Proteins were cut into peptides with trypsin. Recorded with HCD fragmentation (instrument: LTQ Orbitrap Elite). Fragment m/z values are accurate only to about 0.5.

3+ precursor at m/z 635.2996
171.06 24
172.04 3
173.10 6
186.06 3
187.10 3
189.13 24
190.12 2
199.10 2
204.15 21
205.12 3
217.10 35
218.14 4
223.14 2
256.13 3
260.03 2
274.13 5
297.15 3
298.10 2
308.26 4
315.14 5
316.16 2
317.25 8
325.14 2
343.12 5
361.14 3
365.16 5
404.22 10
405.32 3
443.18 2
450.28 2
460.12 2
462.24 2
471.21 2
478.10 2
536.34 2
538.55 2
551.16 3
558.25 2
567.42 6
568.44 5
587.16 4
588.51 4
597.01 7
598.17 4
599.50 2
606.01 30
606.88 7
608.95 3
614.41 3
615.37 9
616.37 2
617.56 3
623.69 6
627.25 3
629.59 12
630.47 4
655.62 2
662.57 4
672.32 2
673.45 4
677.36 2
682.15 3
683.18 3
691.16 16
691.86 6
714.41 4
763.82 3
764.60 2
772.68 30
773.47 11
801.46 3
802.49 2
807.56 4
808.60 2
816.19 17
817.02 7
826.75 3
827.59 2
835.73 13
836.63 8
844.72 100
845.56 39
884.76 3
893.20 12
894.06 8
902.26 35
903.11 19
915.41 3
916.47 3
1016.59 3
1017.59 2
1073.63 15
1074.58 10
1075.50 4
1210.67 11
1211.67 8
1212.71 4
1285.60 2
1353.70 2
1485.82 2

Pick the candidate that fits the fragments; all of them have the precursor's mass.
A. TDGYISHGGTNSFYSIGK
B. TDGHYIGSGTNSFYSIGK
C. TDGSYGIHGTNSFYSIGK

Choice C, TDGSYGIHGTNSFYSIGK. b and y ions with a match: 15 for A, 15 for B and 20 for C.

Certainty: almost certain, 99%
Annotated peaks: 189.13 a2; 199.10 b2-H2O; 204.15 y2; 217.10 b2; 256.13 b3-H2O; 274.13 b3; 317.25 y3; 343.12 b4-H2O; 361.14 b4; 404.22 y4; 405.32 y4 13C; 567.42 y5; 606.01 y11++; 629.59 prec-H2O+++; 691.16 y13++; 714.41 y6; 772.68 y14++; 801.46 y7; 816.19 y15++; 835.73 y16-H2O++ or y16-NH3++; 844.72 y16++; 893.20 y17-H2O++; 902.26 y17++; 915.41 y8; 1016.59 y9; 1073.63 y10; 1074.58 y10 13C; 1210.67 y11; 1211.67 y11 13C